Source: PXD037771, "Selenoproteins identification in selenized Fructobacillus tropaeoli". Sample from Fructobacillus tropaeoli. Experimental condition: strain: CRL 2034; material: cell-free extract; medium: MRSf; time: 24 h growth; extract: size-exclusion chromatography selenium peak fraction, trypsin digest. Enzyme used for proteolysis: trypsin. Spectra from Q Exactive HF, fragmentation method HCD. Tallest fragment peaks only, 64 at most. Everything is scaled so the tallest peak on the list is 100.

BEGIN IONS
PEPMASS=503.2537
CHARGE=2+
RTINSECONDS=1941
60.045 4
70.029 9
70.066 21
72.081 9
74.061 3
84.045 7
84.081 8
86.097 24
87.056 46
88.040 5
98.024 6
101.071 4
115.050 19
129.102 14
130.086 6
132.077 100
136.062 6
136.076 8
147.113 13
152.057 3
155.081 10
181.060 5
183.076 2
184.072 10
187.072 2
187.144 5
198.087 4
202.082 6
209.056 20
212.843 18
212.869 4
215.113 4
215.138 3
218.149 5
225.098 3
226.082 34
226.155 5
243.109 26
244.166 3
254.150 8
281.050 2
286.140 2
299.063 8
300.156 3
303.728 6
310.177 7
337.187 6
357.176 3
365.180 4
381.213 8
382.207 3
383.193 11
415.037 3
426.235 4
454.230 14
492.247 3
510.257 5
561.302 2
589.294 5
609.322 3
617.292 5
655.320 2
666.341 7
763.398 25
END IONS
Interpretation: NQPGVEAYK
Est. probability: 0.99
Modified residues: none
Chemical formula: C44H68N12O15
Calculated mass: 1004.4927 Da
Precursor mass error: +0.1 ppm
Intensity explained: 49%
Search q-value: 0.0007
Source protein: Glucose-6-phosphate isomerase (pgi, A0ABM9N0D9)
Protein's organism: Fructobacillus tropaeoli
Measured neutral mass: 1004.493 Da
Order not fixed by the main ion series: N1-Q2
Ions assigned:
70.066 → immonium P
72.081 → immonium V
84.045 → immonium E-H2O
84.081 → immonium K-NH3
87.056 → a1
101.071 → immonium Q
129.102 → y1-H2O
130.086 → y1-NH3
136.076 → immonium Y
147.113 → y1
215.113 → a2
225.098 → b2-H2O
226.082 → b2-NH3
243.109 → b2
254.150 → internal-PGV
286.140 → internal-GVE
300.156 → internal-VEA
310.177 → y2
357.176 → internal-GVEA
381.213 → y3
382.207 → y7^2
383.193 → internal-PGVE
454.230 → internal-PGVEA
492.247 → y4-H2O
510.257 → y4
609.322 → y5
617.292 → internal-PGVEAY
666.341 → y6
763.398 → y7